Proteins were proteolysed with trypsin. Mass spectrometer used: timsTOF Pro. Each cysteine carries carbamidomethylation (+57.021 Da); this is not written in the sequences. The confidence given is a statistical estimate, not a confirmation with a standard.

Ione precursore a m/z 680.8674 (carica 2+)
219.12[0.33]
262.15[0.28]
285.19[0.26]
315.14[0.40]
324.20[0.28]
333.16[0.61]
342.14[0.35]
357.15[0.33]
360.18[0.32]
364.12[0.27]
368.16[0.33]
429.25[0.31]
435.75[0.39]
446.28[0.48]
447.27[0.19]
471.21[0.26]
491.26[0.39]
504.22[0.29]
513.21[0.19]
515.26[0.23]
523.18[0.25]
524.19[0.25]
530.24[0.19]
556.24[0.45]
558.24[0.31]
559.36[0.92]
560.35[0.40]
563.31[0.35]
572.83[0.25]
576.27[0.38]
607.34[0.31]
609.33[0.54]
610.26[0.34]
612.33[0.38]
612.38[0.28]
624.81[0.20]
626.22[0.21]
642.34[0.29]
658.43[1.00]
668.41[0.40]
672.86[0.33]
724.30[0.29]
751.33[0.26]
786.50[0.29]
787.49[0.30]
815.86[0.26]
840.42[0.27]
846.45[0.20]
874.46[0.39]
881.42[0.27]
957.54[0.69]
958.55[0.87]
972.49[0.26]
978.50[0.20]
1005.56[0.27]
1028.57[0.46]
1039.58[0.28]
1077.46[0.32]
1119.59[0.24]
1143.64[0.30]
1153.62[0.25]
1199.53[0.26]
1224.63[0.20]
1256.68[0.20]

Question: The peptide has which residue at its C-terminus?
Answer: Arginine (R).

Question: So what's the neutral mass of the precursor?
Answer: 1359.720 Da, which is the difference m/z − 1.00728 multiplied by 2.

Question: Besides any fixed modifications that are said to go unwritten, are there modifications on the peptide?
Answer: No, none to report.

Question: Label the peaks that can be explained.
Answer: b2 at 219.12; y2 at 262.15; b3-H2O at 315.14; b3 at 333.16; y4-NH3 at 429.25; y4 at 446.28; b6-NH3 at 558.24; y5 at 559.36; y11-NH3²⁺ at 563.31; y12²⁺ at 607.34; y6 at 658.43; y7 at 786.50; y9 at 957.54; y10 at 1028.57

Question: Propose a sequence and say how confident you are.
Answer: FANAGNQVLAISR
How sure: 0.99

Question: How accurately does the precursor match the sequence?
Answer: Calculated m/z: 680.8702; error: -4.1 ppm.